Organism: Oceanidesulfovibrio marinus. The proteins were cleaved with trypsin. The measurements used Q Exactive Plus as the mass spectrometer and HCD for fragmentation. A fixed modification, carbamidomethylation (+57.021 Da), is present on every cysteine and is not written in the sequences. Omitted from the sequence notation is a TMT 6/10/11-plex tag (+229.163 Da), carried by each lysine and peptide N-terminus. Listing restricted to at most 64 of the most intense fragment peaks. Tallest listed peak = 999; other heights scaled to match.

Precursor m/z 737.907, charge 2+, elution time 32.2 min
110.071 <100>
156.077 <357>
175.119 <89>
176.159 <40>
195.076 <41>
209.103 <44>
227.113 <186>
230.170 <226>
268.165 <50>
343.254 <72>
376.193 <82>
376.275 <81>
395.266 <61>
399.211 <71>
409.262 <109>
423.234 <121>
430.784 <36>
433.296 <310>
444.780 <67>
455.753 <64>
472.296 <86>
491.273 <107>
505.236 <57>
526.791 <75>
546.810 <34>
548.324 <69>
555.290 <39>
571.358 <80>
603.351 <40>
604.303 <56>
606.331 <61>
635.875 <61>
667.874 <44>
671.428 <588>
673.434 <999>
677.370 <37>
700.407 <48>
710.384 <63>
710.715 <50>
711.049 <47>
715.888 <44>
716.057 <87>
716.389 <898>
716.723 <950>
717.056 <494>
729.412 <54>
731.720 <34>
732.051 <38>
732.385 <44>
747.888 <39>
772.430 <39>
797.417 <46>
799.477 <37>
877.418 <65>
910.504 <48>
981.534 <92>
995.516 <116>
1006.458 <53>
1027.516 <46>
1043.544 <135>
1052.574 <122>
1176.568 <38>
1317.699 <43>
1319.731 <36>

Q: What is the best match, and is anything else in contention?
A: MGHIELAAPVAH (prob. 99%)

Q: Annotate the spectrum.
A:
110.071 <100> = imm(H)
156.077 <357> = y1
175.119 <89> = none
176.159 <40> = none
195.076 <41> = none
209.103 <44> = y2-H2O
227.113 <186> = y2
230.170 <226> = tag ion
268.165 <50> = none
343.254 <72> = none
376.193 <82> = none
376.275 <81> = none
395.266 <61> = none
399.211 <71> = none
409.262 <109> = none
423.234 <121> = y4
430.784 <36> = none
433.296 <310> = none
444.780 <67> = none
455.753 <64> = b6^2+
472.296 <86> = none
491.273 <107> = b7^2+
505.236 <57> = none
526.791 <75> = b8^2+
546.810 <34> = none
548.324 <69> = none
555.290 <39> = b3
571.358 <80> = none
603.351 <40> = none
604.303 <56> = none
606.331 <61> = none
635.875 <61> = none
667.874 <44> = none
671.428 <588> = none
673.434 <999> = none
677.370 <37> = none
700.407 <48> = none
710.384 <63> = none
710.715 <50> = none
711.049 <47> = none
715.888 <44> = none
716.057 <87> = none
716.389 <898> = none
716.723 <950> = none
717.056 <494> = none
729.412 <54> = none
731.720 <34> = none
732.051 <38> = none
732.385 <44> = none
747.888 <39> = none
772.430 <39> = none
797.417 <46> = b5
799.477 <37> = none
877.418 <65> = none
910.504 <48> = b6
981.534 <92> = b7
995.516 <116> = none
1006.458 <53> = none
1027.516 <46> = none
1043.544 <135> = none
1052.574 <122> = b8
1176.568 <38> = none
1317.699 <43> = none
1319.731 <36> = b11

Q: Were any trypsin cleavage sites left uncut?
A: It has none.

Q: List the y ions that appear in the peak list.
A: y1, y2 and y4.

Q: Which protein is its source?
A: DNA-directed RNA polymerase subunit beta' (rpoC, A0A6P1ZI03), residues 107 to 118.

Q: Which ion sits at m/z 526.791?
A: Ion b8^2+ is the peak at m/z 526.791: the first 8 residues (MGHIELAA), charge 2+.